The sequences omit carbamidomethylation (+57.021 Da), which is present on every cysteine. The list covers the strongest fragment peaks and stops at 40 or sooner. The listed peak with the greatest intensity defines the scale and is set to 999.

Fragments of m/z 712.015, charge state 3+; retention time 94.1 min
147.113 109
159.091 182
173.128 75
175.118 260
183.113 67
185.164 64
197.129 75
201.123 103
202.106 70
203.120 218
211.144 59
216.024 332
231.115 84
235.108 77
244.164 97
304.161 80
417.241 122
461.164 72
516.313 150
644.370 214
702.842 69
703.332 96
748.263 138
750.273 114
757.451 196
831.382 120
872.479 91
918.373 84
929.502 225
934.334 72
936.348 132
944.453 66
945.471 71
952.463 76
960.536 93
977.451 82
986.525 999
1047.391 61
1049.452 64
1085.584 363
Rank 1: MVMESGDWLVGGDLQVLER [firm, 99%]
Chemical formula: C92H148N24O30S2; Calculated mass: 2133.0235 Da; Matched intensity: 62%; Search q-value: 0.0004; Measured neutral mass: 2133.023 Da; Order not shown by the fragments: M1-V2, M3-D7
Annotation: 159.091: imm(W); 175.118: y1; 203.120: a2; 231.115: b2; 304.161: y2; 417.241: y3; 516.313: y4; 644.370: y5; 750.273: b7; 757.451: y6; 872.479: y7; 929.502: y8; 936.348: b8; 952.463: y17(2+); 986.525: y9; 1049.452: b9; 1085.584: y10

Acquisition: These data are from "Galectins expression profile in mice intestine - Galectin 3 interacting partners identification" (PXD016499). Sample species: Mus musculus. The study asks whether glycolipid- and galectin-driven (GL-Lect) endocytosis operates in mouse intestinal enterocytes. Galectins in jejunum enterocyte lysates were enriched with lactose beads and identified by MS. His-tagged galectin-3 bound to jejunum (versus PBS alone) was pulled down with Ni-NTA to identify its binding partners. Sample conditions: strain: C57BL/6; material: jejunum enterocytes. Digest: trypsin. The method of fragmentation was HCD.